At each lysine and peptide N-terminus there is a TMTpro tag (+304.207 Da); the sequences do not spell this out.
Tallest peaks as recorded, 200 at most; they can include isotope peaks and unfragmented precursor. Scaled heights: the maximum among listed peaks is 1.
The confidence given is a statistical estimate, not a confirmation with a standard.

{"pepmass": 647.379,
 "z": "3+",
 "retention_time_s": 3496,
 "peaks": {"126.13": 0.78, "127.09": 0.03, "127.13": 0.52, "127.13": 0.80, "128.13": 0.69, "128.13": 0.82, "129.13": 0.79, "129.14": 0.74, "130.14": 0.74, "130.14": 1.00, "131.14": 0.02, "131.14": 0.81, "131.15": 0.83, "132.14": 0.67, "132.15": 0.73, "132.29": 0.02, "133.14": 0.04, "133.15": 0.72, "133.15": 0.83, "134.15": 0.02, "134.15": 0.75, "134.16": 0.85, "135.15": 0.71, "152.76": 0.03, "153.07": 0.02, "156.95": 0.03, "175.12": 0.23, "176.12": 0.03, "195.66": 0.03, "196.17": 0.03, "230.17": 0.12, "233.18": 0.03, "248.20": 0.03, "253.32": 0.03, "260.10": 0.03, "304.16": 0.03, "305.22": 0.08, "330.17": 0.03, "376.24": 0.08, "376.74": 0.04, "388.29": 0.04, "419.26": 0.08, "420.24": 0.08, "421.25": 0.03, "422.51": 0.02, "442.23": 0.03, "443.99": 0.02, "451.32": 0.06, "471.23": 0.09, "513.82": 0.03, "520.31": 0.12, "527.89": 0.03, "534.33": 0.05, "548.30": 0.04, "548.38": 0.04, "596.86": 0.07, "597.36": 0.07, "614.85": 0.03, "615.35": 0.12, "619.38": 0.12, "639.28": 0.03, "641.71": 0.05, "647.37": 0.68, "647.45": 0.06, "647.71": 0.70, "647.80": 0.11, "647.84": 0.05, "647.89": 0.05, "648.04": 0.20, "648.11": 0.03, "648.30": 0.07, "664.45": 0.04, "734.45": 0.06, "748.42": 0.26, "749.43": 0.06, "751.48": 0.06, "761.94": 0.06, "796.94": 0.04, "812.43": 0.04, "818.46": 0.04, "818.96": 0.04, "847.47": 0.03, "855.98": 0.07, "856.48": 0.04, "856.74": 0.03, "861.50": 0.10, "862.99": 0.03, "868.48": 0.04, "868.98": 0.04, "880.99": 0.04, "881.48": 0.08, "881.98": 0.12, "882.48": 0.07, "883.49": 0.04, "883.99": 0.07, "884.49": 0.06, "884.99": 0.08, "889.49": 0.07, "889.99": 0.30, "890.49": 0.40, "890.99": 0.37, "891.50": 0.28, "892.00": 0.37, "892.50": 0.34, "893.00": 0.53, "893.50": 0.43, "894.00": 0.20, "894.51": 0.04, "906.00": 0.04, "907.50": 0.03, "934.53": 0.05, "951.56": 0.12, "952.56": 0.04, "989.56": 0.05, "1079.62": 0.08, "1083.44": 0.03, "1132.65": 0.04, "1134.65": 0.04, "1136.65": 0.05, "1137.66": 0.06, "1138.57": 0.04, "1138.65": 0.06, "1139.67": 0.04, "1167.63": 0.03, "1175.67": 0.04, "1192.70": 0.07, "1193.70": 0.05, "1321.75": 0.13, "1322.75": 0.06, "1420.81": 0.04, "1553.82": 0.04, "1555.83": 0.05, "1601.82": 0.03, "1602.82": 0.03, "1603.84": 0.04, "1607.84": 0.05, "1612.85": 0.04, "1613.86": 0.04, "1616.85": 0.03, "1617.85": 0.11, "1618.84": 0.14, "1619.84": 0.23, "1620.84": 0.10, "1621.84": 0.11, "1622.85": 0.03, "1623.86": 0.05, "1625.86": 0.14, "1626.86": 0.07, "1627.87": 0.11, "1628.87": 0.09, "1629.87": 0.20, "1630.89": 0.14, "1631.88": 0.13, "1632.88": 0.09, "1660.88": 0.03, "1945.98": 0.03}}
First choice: NTVELQAESGKR (99%)
Modifications: only the fixed ones
Explained intensity: 67%
Backbone bonds with an ion: 9 of 11
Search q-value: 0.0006
Protein: Protein phosphatase 1G (Ppm1g, Q61074)
Protein's organism: Mus musculus
Stretches of unproven order: A7-E8, G10-K11
Ions assigned: 175.12 y(1) +R; 664.45 y(3) +GK; 751.48 y(4) +S; 376.24 y(4)++; 951.56 y(6) +AE; 1079.62 y(7) +Q; 1192.70 y(8) +L; 596.86 y(8)++; 1321.75 y(9) +E; 1420.81 y(10) +V; 419.26 b(1) +N; 520.31 b(2) +T; 619.38 b(3) +V; 748.42 b(4) +E; 861.50 b(5) +L; 989.56 b(6) +Q; 734.45 y(4)-NH3; 934.53 y(6)-NH3; 1175.67 y(8)-NH3; 641.71 prec-NH3+++; 647.37 prec+++; 330.17 int TVE; 305.22 cleaved tag; 126.13 reporter ion; 127.13 reporter ion; 127.13 reporter ion; 128.13 reporter ion; 128.13 reporter ion; 129.13 reporter ion; 129.14 reporter ion; 130.14 reporter ion; 130.14 reporter ion; 131.14 reporter ion; 131.14 reporter ion; 131.15 reporter ion; 132.14 reporter ion; 132.15 reporter ion; 133.14 reporter ion; 133.15 reporter ion; 133.15 reporter ion; 134.15 reporter ion; 134.15 reporter ion; 134.16 reporter ion; 135.15 reporter ion; 176.12 y(1) 13C; 376.74 y(4)++ 13C; 597.36 y(8)++ 13C; 647.71 prec+++ 13C; 749.43 b(4) 13C; 952.56 y(6) 13C; 1193.70 y(8) 13C; 1322.75 y(9) 13C

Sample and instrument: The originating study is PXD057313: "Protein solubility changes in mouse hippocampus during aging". Origin (species): Mus musculus. The study examines how protein solubility changes in the mouse hippocampus during aging, profiling soluble and insoluble protein fractions. Samples from different ages and fractions were labelled with 18-plex TMT, pooled, and fractionated by basic pH reverse phase chromatography, so each run holds all conditions. The sample: run type: fraction series; material: hippocampus; fraction: 40. Protease for the digest: trypsin. Instrument used: Orbitrap Exploris 480. Fragmentation used: HCD.